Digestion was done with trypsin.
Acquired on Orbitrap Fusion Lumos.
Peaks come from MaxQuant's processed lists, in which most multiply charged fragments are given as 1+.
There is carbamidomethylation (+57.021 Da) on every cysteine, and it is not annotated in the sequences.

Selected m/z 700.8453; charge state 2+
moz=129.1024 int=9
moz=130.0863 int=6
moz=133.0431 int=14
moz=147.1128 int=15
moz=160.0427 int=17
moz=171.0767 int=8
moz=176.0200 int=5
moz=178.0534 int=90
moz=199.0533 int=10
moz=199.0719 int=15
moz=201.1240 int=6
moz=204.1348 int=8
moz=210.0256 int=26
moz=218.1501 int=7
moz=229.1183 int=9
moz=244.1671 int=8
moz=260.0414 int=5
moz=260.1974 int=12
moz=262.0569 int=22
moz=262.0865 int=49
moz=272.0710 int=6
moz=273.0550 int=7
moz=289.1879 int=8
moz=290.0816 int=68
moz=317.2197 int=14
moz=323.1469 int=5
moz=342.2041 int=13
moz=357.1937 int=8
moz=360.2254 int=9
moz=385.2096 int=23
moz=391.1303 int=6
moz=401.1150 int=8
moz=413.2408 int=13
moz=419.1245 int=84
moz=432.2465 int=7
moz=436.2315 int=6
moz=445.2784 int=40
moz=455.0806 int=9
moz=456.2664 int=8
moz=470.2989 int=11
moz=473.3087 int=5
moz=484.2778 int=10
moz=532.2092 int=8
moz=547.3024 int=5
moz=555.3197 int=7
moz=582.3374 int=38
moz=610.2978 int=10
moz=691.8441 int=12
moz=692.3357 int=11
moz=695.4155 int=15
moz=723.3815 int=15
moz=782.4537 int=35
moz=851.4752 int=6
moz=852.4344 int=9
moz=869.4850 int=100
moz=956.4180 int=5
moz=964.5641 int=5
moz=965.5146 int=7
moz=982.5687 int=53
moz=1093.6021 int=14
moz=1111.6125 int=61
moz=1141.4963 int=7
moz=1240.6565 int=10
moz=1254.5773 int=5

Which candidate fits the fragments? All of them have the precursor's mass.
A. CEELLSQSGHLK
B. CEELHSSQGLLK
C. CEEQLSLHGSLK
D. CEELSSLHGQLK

Choice D, CEELSSLHGQLK.

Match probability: 99%
Identified fragments: y1 +K (147.1128), y2 +L (260.1974), y4 +GQ (445.2784), y5 +H (582.3374), y6 +L (695.4155), y7 +S (782.4537), y8 +S (869.4850), y9 +L (982.5687), y10 +E (1111.6125), y11 +E (1240.6565), b2 +CE (290.0816), b3 +E (419.1245), b4 +L (532.2092), b8 (956.4180), b10 +GQ (1141.4963), b11 +L (1254.5773), y1-H2O (129.1024), y1-NH3 (130.0863), y8-H2O (851.4752), y9-H2O (964.5641), y10-H2O (1093.6021), y10-H2O(2+) (547.3024), b2-H2O (272.0710), b3-H2O (401.1150), a1 (133.0431), a2 (262.0865), a3 (391.1303), precursor-H2O(2+) (691.8441), precursor-NH3(2+) (692.3357), internal-LS (201.1240), internal-HGQ (323.1469), internal-LHGQ (436.2315)